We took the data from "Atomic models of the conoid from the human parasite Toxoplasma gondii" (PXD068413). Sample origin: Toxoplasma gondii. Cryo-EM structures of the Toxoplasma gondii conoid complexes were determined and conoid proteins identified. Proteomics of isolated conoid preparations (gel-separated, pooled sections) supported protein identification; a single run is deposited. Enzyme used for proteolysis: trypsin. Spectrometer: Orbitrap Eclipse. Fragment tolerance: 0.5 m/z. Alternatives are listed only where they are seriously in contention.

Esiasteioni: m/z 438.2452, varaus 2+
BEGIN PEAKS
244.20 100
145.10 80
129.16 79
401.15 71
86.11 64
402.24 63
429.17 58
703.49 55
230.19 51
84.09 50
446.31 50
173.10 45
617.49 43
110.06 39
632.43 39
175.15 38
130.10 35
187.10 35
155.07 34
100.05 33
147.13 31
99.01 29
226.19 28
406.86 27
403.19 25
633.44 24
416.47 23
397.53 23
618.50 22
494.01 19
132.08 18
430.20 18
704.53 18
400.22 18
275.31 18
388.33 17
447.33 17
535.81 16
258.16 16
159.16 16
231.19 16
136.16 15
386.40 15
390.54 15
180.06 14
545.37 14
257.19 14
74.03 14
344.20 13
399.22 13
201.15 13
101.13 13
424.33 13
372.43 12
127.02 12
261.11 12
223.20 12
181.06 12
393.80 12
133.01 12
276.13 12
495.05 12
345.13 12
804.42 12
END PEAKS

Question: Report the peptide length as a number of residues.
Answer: Its length is 9 residues.

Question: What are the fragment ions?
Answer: 147.13 is y1 +K; 545.37 is y5; 632.43 is y6 +S; 703.49 is y7 +A; 804.42 is y8 +T; 173.10 is b2 +AT; 129.16 is y1-H2O; 155.07 is b2-H2O; 145.10 is a2; 226.19 is b3-H2O or y2-H2O; 244.20 is y2 or b3; 429.17 is precursor-H2O++; 86.11 is imm(L/I); 704.53 is y7 isotope

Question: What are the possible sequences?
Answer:
1. ATASTSLPK (0.99)